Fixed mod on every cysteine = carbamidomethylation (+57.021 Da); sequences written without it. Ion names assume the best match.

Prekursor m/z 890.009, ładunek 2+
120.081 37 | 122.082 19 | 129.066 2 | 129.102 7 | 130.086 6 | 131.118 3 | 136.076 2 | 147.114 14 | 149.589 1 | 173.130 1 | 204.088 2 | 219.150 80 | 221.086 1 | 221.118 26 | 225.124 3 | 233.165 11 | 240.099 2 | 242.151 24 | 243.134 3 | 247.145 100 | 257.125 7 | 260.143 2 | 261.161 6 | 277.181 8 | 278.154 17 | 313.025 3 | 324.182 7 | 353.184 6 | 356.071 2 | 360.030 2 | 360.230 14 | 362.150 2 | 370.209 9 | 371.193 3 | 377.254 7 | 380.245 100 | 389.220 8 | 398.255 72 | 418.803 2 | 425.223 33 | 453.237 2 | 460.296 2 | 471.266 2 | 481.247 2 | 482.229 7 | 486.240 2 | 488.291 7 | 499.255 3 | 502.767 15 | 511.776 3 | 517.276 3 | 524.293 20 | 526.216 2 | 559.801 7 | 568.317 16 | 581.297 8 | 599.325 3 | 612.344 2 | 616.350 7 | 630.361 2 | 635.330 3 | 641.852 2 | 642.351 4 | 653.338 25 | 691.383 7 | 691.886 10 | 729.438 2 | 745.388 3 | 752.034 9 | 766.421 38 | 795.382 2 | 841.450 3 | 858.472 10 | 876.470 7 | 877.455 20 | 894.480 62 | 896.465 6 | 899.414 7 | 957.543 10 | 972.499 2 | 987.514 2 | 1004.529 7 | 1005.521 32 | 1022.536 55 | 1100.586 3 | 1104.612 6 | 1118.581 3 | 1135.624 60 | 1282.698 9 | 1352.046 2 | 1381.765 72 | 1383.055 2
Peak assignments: 147.11 [y1 +K], 278.15 [y2 +M], 425.22 [y3 +F], 524.29 [y4 +V], 653.34 [y5 +E], 766.42 [y6 +L], 894.48 [y7 +Q], 1022.54 [y8 +Q], 511.78 [y8^2], 1135.62 [y9 +L], 568.32 [y9^2], 1282.70 [y10 +F], 641.85 [y10^2], 1381.77 [y11 +V], 691.38 [y11^2], 129.10 [y1-H2O], 130.09 [y1-NH3], 260.14 [y2-H2O], 635.33 [y5-H2O], 876.47 [y7-H2O], 877.46 [y7-NH3], 1004.53 [y8-H2O], 1005.52 [y8-NH3], 502.77 [y8-H2O^2], 559.80 [y9-NH3^2], 219.15 [int(VF-CO)], 225.12 [int(LE-H2O)], 233.17 [int(FL-CO)], 242.15 [int(LQ)], 243.13 [int(LE)], 247.15 [int(VF)], 257.13 [int(QQ)], 261.16 [int(FL)], 353.18 [int(QLE-H2O)], 360.23 [int(VFL)], 370.21 [int(LQQ)], 371.19 [int(QLE)], 389.22 [int(FLQ)], 488.29 [int(VFLQ)], 499.26 [int(QQLE)], 517.28 [int(FLQQ)], 120.08 [F immonium], 691.89 [y11^2 iso1]
Top candidate: (ac)-VKKVFLQQLEVFMK - 0.90
Modified residues: acetylation on the N-terminus | Elemental formula: C85H139N19O20S | Calculated monoisotopic mass: 1778.0164 Da | Bonds covered: 11 of 13 | From protein: Betaine--homocysteine S-methyltransferase 1 (BHMT, Q93088) | Protein's organism: Homo sapiens | Precursor neutral mass: 1778.003 Da | Order taken from the database: V1-K3

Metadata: Sampled organism(s): Homo sapiens. Fragmentation mode: HCD.